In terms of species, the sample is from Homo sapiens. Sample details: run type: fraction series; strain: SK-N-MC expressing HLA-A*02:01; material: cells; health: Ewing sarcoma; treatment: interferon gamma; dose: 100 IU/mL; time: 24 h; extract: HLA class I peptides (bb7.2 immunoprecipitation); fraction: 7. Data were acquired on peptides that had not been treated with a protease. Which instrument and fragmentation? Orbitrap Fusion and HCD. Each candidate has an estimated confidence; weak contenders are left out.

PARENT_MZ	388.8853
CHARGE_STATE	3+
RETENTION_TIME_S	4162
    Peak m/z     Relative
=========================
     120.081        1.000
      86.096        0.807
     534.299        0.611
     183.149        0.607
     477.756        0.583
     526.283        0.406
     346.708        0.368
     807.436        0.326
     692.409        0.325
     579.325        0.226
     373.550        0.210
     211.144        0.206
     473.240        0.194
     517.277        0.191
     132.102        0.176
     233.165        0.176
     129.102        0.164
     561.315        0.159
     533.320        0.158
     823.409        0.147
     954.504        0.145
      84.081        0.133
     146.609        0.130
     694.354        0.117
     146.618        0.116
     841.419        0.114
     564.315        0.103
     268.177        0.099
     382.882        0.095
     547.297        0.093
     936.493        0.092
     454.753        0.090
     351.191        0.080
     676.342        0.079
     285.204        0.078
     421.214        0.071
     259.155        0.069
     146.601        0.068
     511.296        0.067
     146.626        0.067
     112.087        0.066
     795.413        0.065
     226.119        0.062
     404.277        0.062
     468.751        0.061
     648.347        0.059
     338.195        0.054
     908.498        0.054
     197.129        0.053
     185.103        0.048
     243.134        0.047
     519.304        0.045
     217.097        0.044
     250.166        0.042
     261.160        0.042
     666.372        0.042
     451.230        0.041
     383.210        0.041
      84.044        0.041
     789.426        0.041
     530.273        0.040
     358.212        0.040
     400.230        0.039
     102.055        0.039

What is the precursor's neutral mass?
Applying (m/z − 1.00728) × 3 yields 1163.634 Da.

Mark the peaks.
immonium F 120.081
immonium L/I 86.096
y8 2+ 534.299
a2 183.149
y7 2+ 477.756
y5 2+ 346.708
y6 807.436
y5 692.409
b2 211.144
b4 473.240
b8 2+ 517.277
y1 132.102
internal-LF-CO 233.165
internal-KRFE 561.315
y7 954.504
immonium K-NH3 84.081
y4 564.315
precursor-H2O 3+ 382.882
internal-FDKR 547.297
y7-H2O 936.493
internal-KR 285.204
immonium R-NH3 112.087
y7-H2O 2+ 468.751
y5-NH3 2+ 338.195
y2-H2O 243.134
internal-LF 261.160
precursor-NH3 3+ 383.210
immonium E-H2O 84.044
y6-H2O 789.426
b3 358.212
internal-DKR 400.230
immonium E 102.055

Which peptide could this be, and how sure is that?
PLFDKRFEI
Probability: 0.99